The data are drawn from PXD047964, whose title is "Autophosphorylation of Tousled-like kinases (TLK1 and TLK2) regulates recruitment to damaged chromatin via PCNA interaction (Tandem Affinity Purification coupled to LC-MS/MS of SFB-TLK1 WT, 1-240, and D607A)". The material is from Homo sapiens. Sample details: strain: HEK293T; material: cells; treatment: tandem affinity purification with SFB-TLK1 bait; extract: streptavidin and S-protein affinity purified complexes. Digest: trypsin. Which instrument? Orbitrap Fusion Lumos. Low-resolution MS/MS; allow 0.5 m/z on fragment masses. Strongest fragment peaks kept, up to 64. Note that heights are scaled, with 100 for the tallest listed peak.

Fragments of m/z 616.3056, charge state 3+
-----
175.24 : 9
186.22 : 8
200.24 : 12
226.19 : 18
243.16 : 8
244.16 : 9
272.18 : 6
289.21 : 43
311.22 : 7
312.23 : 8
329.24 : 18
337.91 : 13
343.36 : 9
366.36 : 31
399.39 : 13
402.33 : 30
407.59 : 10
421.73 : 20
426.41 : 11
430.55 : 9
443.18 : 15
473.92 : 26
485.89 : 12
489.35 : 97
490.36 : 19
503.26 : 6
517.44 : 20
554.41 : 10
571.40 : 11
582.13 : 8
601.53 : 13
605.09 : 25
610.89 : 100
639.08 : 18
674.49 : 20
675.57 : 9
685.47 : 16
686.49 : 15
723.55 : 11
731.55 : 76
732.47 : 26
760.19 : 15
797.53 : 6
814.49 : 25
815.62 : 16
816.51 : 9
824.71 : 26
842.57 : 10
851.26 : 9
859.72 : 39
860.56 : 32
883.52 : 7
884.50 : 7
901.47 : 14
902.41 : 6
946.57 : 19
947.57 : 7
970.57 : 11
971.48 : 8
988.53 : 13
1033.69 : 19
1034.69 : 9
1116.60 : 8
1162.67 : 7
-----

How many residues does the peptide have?
17 residues.

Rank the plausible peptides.
KAENQNESSQGK[Carbamidomethyl]SIGGR
Conf.: 90%
Other possibilities: nothing close

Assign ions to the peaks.
175.24: y1 | 200.24: b2 | 272.18: y3-NH3 | 289.21: y3 | 311.22: b3-H2O | 312.23: b3-NH3 | 329.24: b3 | 337.91: y6^2 | 343.36: b6^2 | 366.36: y7^2 | 402.33: y4 | 430.55: y8^2 | 473.92: y9^2 | 485.89: b9-H2O^2 | 489.35: y5 | 490.36: y5 iso1 | 517.44: y10^2 | 571.40: b5 | 582.13: y11^2 | 639.08: y12^2 | 674.49: y6 | 675.57: y6 iso1 | 685.47: b6 | 723.55: b13^2 | 731.55: y7 | 732.47: y7 iso1 | 760.19: y14^2 | 797.53: b7-NH3 | 814.49: b7 | 815.62: b7 iso1 | 824.71: y15^2 | 842.57: y8-NH3 | 859.72: y16^2 or y8 | 883.52: b8-H2O | 884.50: b8-NH3 | 901.47: b8 | 902.41: b8 iso1 | 946.57: y9 | 947.57: y9 iso1 | 988.53: b9 | 1033.69: y10 | 1034.69: y10 iso1 | 1116.60: b10 | 1162.67: y11

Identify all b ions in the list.
b2, b3, b5, b6, b7, b8, b9, b10 and b13.

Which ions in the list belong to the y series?
y1, y3, y4, y5, y6, y7, y8, y9, y10, y11, y12, y14 and y15.

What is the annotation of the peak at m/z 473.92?
m/z 473.92 is y9^2: the last 9 residues (SQGKSIGGR), charge 2+.